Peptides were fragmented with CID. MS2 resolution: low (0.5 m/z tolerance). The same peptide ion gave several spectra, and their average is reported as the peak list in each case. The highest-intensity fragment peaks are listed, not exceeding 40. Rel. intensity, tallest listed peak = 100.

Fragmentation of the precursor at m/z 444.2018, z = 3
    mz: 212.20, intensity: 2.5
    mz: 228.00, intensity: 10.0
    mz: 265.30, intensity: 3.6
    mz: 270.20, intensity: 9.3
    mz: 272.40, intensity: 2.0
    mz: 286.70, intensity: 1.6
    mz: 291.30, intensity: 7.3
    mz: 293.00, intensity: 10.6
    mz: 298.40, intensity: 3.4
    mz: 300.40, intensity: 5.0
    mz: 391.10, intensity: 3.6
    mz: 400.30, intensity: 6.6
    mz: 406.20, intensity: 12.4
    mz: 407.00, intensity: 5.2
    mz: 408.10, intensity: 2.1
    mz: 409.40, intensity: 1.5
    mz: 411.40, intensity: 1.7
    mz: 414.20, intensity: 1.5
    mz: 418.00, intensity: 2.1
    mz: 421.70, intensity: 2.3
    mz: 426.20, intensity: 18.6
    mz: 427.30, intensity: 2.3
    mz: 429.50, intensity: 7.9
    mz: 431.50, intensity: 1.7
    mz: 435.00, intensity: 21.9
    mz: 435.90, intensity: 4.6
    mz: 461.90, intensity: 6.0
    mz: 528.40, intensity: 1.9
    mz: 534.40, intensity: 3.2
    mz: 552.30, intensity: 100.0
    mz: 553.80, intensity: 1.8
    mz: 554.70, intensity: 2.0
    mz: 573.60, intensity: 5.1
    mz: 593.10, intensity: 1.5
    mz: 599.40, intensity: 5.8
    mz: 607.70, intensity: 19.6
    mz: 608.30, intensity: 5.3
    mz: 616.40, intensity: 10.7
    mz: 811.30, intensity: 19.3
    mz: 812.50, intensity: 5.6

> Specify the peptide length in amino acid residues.
Its length is 11 residues.

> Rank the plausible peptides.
{"VQYEPDEGHEK": "99%"}

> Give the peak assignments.
b2 at 228.00; b3 at 391.10; y7^2 at 406.20; y9^2 at 552.30; y10-NH3^2 or y10-H2O^2 at 607.70; y10^2 at 616.40; y7 at 811.30

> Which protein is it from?
Catalase (cta1, P55306), residues 399 to 409.

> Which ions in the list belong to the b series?
b2 and b3.